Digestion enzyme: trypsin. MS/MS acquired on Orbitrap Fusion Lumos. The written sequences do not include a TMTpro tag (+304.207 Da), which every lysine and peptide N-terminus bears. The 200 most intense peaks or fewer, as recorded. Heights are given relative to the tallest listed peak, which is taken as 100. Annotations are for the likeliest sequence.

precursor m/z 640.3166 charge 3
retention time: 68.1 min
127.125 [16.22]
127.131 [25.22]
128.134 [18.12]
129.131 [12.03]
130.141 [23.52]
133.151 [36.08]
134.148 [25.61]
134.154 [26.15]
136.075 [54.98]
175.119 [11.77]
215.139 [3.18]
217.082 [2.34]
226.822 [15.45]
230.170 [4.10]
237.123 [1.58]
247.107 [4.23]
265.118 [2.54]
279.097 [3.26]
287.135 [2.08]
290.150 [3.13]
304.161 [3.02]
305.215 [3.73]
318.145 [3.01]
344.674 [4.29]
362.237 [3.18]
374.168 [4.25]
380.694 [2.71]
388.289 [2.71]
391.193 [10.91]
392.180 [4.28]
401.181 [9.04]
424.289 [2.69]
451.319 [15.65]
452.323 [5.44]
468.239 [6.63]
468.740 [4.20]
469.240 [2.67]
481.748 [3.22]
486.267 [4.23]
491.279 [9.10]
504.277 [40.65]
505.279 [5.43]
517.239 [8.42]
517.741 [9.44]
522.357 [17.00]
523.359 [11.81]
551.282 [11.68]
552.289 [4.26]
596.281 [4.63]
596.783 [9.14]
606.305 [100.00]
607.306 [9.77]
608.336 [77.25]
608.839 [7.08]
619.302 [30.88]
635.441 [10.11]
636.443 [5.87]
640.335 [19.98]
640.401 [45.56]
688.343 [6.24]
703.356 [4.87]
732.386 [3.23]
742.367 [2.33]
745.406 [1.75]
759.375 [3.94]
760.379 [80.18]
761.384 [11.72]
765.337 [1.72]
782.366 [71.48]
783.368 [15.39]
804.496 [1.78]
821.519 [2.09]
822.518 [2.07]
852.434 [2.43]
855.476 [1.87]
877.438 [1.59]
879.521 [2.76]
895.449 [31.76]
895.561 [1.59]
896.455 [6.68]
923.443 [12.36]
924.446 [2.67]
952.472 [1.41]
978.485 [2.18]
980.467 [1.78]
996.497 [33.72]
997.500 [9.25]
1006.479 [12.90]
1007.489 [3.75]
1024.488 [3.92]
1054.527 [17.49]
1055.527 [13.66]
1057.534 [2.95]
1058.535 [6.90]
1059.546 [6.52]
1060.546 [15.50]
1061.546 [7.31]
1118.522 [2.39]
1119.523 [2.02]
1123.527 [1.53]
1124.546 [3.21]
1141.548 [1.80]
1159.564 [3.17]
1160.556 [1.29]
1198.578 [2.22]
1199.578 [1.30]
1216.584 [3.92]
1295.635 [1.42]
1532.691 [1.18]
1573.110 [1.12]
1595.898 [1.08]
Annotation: 175.119 (y_1 +R), 304.161 (y_2 +E), 391.193 (y_3 +S), 504.277 (y_4 +L), 619.302 (y_5 +D), 782.366 (y_6 +Y), 895.449 (y_7 +L), 996.497 (y_8 +T), 1159.564 (y_9 +Y), 1216.584 (y_10 +G), 362.237 (b_1 +G), 491.279 (b_2 +E), 606.305 (b_3 +D), 703.356 (b_4 +P), 760.379 (b_5 +G), 923.443 (b_6 +Y), 1024.488 (b_7 +T), 287.135 (y_2-NH3), 374.168 (y_3-NH3), 486.267 (y_4-H2O), 765.337 (y_6-NH3), 877.438 (y_7-H2O), 978.485 (y_8-H2O), 1141.548 (y_9-H2O), 1198.578 (y_10-H2O), 1295.635 (y_11-H2O), 742.367 (b_5-H2O), 1006.479 (b_7-H2O), 732.386 (a_5), 215.139 (int. TL), 217.082 (int. SE), 237.123 (int. YT-CO), 247.107 (int. YT-H2O), 265.118 (int. YT), 279.097 (int. YD), 318.145 (int. PGY), 392.180 (int. LYD), 136.075 (imm. Y), 305.215 (cleaved tag), 127.125 (reporter ion), 127.131 (reporter ion), 128.134 (reporter ion), 129.131 (reporter ion), 130.141 (reporter ion), 133.151 (reporter ion), 134.148 (reporter ion), 134.154 (reporter ion), 505.279 (y_4 iso1), 607.306 (b_3 iso1), 761.384 (b_5 iso1), 783.368 (y_6 iso1), 896.455 (y_7 iso1), 924.446 (b_6 iso1), 997.500 (y_8 iso1), 1007.489 (b_7-H2O iso1), 1199.578 (y_10-H2O iso1)
ID: GEDPGYTLYDLSER
Assignment confidence: firm
Peptide ends: one end was not made by the enzyme